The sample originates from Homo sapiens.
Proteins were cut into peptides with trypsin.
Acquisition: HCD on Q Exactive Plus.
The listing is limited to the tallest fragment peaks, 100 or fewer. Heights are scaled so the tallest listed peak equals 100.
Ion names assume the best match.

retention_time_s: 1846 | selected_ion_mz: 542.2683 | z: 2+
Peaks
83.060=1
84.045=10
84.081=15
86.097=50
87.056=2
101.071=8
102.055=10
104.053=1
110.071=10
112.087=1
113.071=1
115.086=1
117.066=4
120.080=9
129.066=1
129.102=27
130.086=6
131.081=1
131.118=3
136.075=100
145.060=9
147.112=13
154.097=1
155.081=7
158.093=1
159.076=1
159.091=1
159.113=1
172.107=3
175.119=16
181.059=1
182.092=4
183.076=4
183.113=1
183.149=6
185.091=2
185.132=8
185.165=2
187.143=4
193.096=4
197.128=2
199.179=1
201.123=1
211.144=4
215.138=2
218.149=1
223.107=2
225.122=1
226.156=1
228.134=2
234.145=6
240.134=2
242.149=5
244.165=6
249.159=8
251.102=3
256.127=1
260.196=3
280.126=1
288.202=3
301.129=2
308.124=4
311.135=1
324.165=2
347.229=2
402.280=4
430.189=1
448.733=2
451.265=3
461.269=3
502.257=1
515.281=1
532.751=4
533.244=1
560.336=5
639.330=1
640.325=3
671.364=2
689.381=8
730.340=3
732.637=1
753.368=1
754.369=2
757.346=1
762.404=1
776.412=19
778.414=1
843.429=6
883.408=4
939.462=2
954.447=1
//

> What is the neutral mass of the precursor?
By the relation M = (m/z − 1.00728) × 2, M is 1082.522 Da.

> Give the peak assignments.
147.112 = y1 +K; 234.145 = y2 +S; 347.229 = y3 +L; 461.269 = y4 +N; 560.336 = y5 +V; 689.381 = y6 +E; 776.412 = y7 +S; 145.060 = b2 +SG; 308.124 = b3 +Y; 129.102 = y1-H2O; 130.086 = y1-NH3; 671.364 = y6-H2O; 117.066 = a2; 280.126 = a3; 183.113 = int LS-H2O; 201.123 = int LS; 223.107 = int YS-CO; 228.134 = int NL; 251.102 = int YS; 430.189 = int SEVN; 84.045 = imm E-H2O; 84.081 = imm K-NH3; 86.097 = imm L/I; 87.056 = imm N; 102.055 = imm E; 136.075 = imm Y

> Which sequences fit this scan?
SGYSEVNLSK
Confidence: 99%